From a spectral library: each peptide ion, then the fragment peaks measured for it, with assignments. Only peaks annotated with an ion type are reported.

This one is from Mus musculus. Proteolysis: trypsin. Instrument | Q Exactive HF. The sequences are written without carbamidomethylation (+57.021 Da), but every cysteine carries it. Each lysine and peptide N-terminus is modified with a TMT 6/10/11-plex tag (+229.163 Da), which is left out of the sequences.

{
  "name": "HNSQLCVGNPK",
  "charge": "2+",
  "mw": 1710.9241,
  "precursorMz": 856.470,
  "mz_values": [101.072, 110.072, 230.171, 339.235, 367.230, 376.276, 453.278, 473.329, 481.272, 540.312, 568.304, 570.348, 587.372, 644.395, 668.371, 678.356, 696.365, 743.462, 781.453, 809.450, 847.959, 848.464, 903.496, 941.483, 969.480, 1016.574, 1040.549, 1068.545, 1239.618],
  "intensity_values": [2, 16, 100, 9, 18, 20, 3, 50, 10, 3, 7, 1, 3, 10, 7, 2, 14, 3, 5, 9, 2, 3, 5, 4, 7, 3, 3, 3, 7],
  "ion": ["immonium Q", "immonium H", "cleaved tag", "a1", "b1", "y1", "a2", "y2", "b2", "a3", "b3", "y3-NH3", "y3", "y4", "a4", "b4-H2O", "b4", "y5", "a5", "b5", "prec-NH3^2", "prec-NH3^2 isotope", "y6", "a6", "b6", "y7", "a7", "b7", "b9"]
}
Probability: 0.99

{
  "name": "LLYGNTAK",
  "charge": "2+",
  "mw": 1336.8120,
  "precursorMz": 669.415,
  "mz_values": [136.076, 230.171, 315.260, 343.255, 376.276, 428.345, 447.314, 456.339, 548.362, 591.408, 619.403, 645.378, 662.405, 676.426, 719.427, 762.472, 790.467, 863.523, 865.464, 882.490, 891.515, 962.549, 995.575],
  "intensity_values": [6, 100, 22, 35, 22, 4, 9, 20, 6, 3, 6, 1, 3, 4, 10, 2, 6, 2, 1, 10, 2, 2, 6],
  "ion": ["immonium Y", "cleaved tag", "a1", "b1", "y1", "a2", "y2", "b2", "y3", "a3", "b3", "y4-NH3", "y4", "b4", "y5", "a5", "b5", "a6", "y6-NH3", "y6", "b6", "b7", "y7"]
}
Probability: 0.99